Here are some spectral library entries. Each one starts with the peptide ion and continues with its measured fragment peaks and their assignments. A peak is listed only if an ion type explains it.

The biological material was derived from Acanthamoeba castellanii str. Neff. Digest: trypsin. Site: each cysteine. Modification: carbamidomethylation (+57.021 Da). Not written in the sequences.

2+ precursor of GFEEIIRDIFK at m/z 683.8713
```text
(120.081 20.5%) = immonium F
(129.103 10.9%) = y1-H2O
(130.087 8.5%) = y1-NH3
(147.113 12.4%) = y1
(177.102 23.5%) = a2
(205.097 12.5%) = b2
(294.181 14.1%) = y2
(334.141 2.4%) = b3
(407.266 2.8%) = y3
(463.183 3.7%) = b4
(581.823 2.9%) = y9++
(791.475 13.4%) = y6
(845.436 2.6%) = b7
(904.553 4.8%) = y7
(960.482 20.9%) = b8
(1033.594 16.9%) = y8
(1073.546 11.7%) = b9
(1162.636 8.5%) = y9
(1220.631 5.5%) = b10
(1366.735 100.0%) = p
```
Reliability: high, 99%

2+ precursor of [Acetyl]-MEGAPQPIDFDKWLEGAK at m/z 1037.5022
```text
(102.056 3.6%) = immonium E
(120.082 3.5%) = immonium F
(129.103 3.8%) = y1-H2O
(147.113 2.1%) = y1
(174.059 5.7%) = b1
(187.072 6.1%) = EG internal
(198.124 4.3%) = PQ-CO internal
(226.119 26.7%) = PQ internal
(275.171 6.1%) = y3
(303.102 8.1%) = b2
(360.123 47.9%) = b3
(404.212 2.0%) = y4
(431.160 15.9%) = b4
(517.302 2.3%) = y5
(703.373 2.1%) = y6
(779.365 2.3%) = b13++
(831.467 8.4%) = y7
(946.492 2.4%) = y8
(1093.560 5.3%) = y9
(1208.583 9.9%) = y10
(1418.739 100.0%) = y12
(1529.745 5.1%) = y13-NH3
(1643.849 72.3%) = y14
```
Reliability: high, 99%

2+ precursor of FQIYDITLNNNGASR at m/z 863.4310
```text
(120.081 44.2%) = immonium F
(136.076 8.0%) = immonium Y
(175.119 9.0%) = y1
(259.108 14.0%) = b2-NH3
(276.134 100.0%) = b2
(389.219 19.6%) = b3
(390.212 5.0%) = y4
(392.183 11.1%) = IYD internal
(504.252 7.0%) = y5
(618.297 11.7%) = y6
(667.311 7.3%) = b5
(715.313 5.0%) = y7-NH3
(732.340 35.9%) = y7
(845.423 28.5%) = y8
(929.453 5.6%) = y9-NH3
(946.471 84.0%) = y9
(1059.556 39.0%) = y10
(1157.556 5.1%) = y11-NH3
(1174.581 62.1%) = y11
(1320.622 6.5%) = y12-NH3
(1337.645 94.2%) = y12
(1450.733 60.7%) = y13
```
Reliability: high, 99%